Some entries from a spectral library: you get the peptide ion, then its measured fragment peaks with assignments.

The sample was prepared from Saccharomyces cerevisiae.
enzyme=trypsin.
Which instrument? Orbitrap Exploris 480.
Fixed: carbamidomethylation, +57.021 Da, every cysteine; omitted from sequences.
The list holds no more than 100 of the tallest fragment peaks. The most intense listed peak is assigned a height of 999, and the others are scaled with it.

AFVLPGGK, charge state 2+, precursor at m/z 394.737
110.071 18
116.071 36
120.081 621 F immonium
129.102 118 y1-H2O+
130.066 14
130.086 50 y1-NH3+
136.076 26
147.113 66 y1+
155.082 11 int(PG)
159.092 10
175.119 41
183.113 23
183.149 22 int(LP-CO)
185.165 41 int(VL-CO)
186.124 15 y2-H2O+
191.118 609 a2+
198.088 12
199.180 30
201.122 11
204.134 77 y2+
211.146 23 int(LP)
212.103 29 int(PGG)
213.160 28 int(VL)
216.097 11
216.136 13
219.113 290 b2+
219.148 74 int(FV-CO)
230.113 38
234.145 35
243.146 17 y3-H2O+
247.145 41 int(FV)
261.156 105 y3+
270.149 13
271.141 17
273.161 15
288.203 20
318.181 57 b3+
325.191 11
340.197 67 y4-H2O+
344.193 25
345.177 57
354.132 15
358.209 999 y4+
359.218 12 y7++
362.206 14
364.809 11
370.220 39
376.949 15
435.665 18
436.168 40
449.164 13
453.281 51
460.284 19
470.680 11
471.293 262 y5+
478.674 15
479.182 33
485.178 13
485.284 74
492.683 18
493.187 36
493.682 34
501.691 32
502.192 64
503.347 11
513.279 64
528.700 20
534.193 12
534.710 11
539.327 13
543.210 23
543.713 45
557.236 14
557.337 75
557.710 28
562.288 44
570.361 263 y6+
584.735 15
593.248 24
598.370 14
675.370 26
717.434 33 y7+
Estimated probability: 0.99

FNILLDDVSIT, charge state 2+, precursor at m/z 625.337
102.055 209 y1-H2O+
111.592 90
120.066 512 y1+
120.081 475 F immonium
129.103 110
133.086 225
136.076 294
147.113 89
173.129 365 int(SI-CO)
183.113 119 int(SI-H2O)
187.107 117 int(VS)
200.141 109 int(NI-CO)
201.124 245 int(SI)
227.175 177 int(IL)
228.135 123 int(NI)
233.151 177 y2+
245.094 107 b2-NH3+
262.118 999 b2+
296.197 123
302.177 95 y3-H2O+
341.221 139 int(NIL)
375.202 833 b3+
443.272 138
488.287 312 b4+
601.371 148 b5+
778.908 99
831.433 307 b7+
958.432 98
1002.219 88
1162.933 118
Estimated probability: 0.99